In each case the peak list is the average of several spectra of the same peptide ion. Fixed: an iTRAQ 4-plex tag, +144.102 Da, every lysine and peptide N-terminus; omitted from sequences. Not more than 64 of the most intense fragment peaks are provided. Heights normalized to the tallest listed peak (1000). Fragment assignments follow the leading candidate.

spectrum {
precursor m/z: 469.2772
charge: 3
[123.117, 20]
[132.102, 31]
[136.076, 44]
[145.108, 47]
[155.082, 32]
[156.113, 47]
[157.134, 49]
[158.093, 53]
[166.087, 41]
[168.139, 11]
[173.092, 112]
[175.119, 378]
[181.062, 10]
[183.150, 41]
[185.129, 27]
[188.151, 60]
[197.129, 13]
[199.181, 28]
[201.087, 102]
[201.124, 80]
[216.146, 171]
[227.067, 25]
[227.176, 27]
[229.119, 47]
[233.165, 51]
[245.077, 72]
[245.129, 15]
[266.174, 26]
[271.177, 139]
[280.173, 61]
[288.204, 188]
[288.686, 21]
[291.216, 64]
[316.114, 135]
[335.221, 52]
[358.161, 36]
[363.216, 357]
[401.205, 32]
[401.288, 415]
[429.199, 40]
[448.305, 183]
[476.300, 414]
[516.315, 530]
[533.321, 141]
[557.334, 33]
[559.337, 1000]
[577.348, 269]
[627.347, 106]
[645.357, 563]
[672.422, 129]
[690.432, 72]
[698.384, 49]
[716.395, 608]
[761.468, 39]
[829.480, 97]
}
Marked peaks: intact tag = 145.11, LA-CO internal = 157.13, y_1-NH3 = 158.09, AE-CO internal = 173.09, y_1 = 175.12, LA internal = 185.13, a_1 = 188.15, IL-CO internal = 199.18, AE internal = 201.09, DI-CO internal = 201.12, b_1 = 216.15, ED-H2O internal = 227.07, IL internal = 227.18, DI internal = 229.12, ED internal = 245.08, y_2-NH3 = 271.18, y_2 = 288.20, AED internal = 316.11, a_2 = 335.22, EDI internal = 358.16, b_2 = 363.22, y_3 = 401.29, LAED internal = 429.20, a_3 = 448.31, b_3 = 476.30, y_4 = 516.32, b_4-H2O = 559.34, b_4 = 577.35, y_5-H2O = 627.35, y_5 = 645.36, b_5-H2O = 672.42, b_5 = 690.43, y_6-H2O = 698.38, y_6 = 716.40, b_6 = 761.47, y_7 = 829.48
Peptide call: AFLTLAEDILR
Assignment confidence: 99%
Modifications: only the fixed ones
Elemental formula: C62[13C]3H108N15[15N]O18
Share of listed intensity explained: 90%
Order not fixed by the main ion series: none

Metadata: The sample under study is from Plasmodium falciparum. MS2 fragmentation method: HCD.